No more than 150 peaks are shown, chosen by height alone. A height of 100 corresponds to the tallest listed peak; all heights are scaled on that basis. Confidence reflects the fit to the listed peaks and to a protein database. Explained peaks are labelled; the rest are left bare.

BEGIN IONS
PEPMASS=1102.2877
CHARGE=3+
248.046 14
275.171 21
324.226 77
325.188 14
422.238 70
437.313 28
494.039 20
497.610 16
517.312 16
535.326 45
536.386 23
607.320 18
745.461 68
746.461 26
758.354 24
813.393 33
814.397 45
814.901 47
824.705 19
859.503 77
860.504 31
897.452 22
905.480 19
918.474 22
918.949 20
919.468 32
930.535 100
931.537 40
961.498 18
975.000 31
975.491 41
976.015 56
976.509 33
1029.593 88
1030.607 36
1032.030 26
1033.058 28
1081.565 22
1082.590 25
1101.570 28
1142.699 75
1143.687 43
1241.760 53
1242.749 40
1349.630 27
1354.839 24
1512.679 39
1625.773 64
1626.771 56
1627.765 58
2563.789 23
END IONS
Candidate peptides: no confident match
Measured neutral mass: 3303.841 Da

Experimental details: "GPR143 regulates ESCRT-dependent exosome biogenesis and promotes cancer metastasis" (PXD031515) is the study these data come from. Material from Homo sapiens was analysed. MS instrument: Q Exactive.